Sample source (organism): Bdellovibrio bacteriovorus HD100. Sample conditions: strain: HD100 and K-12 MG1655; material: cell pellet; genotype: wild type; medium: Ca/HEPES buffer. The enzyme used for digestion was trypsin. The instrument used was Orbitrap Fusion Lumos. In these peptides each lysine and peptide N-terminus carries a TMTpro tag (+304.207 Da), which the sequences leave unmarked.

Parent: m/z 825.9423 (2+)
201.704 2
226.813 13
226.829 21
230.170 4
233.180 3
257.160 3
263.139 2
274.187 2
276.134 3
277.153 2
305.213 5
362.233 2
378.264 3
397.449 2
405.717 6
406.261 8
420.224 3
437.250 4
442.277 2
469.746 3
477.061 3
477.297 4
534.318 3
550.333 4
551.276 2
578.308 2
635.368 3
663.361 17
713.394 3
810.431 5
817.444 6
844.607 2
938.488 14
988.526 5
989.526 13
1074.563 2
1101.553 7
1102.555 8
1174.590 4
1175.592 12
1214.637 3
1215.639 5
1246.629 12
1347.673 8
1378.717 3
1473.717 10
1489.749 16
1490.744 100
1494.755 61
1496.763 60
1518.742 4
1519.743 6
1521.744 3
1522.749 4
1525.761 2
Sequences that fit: {"TAGEFQYIYVR": 0.99}
Chemical formula: C71[13C]7H116N16[15N]2O21; Calculated monoisotopic mass: 1649.8738 Da; Precursor mass error: -2.3 ppm; Share of listed intensity explained: 21%; Cleavages seen: 9 of 10; Observed mass: 1649.870 Da
Fragment annotation:
y2 274.187
y3 437.250
y4 550.333
y5 713.394
y7 988.526
y9 1174.590
b1 406.261
b2 477.297
b3 534.318
b4 663.361
b5 810.431
b6 938.488
b7 1101.553
b8 1214.637
y2-17 257.160
y3-17 420.224
a1 378.264
a4 635.368
whole tag 305.213
b7 iso1 1102.555